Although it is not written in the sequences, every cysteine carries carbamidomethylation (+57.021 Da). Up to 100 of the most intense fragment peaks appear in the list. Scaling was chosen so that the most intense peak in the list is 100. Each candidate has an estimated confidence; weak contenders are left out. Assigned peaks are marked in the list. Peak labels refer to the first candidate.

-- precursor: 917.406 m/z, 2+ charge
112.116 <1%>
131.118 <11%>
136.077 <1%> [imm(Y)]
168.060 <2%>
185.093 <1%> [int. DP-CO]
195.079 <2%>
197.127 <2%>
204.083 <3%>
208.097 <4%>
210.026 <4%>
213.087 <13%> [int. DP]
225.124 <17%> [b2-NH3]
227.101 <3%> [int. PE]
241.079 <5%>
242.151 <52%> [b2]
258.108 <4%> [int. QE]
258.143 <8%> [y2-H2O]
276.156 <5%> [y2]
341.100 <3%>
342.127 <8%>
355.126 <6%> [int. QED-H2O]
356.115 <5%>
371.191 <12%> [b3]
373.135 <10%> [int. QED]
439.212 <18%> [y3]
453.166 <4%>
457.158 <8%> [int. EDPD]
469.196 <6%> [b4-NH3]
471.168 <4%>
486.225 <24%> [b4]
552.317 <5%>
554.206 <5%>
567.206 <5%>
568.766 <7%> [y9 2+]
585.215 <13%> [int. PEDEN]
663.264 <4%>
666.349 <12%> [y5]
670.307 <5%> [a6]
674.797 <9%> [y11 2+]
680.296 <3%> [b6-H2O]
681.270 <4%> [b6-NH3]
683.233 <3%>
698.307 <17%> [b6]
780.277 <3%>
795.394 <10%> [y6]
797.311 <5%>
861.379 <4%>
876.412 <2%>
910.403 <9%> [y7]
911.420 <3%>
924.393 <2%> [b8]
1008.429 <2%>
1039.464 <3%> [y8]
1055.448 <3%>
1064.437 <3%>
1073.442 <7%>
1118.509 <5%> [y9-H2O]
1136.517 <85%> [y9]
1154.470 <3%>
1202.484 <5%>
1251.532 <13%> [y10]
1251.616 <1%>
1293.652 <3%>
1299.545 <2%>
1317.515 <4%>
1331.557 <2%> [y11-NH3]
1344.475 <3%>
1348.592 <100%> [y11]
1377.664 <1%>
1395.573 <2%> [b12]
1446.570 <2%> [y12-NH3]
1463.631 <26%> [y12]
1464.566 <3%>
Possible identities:
1) LQEDPDPEDENLYEK [very high]
Mods: none
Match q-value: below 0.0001
Measured neutral mass: 1832.797 Da
Order taken from the database: L1-Q2, N11-L12, E14-K15

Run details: Origin (species): Sus scrofa domesticus. Recorded for this sample: material: spermatozoa. Digested with trypsin. Instrument used: TripleTOF 5600.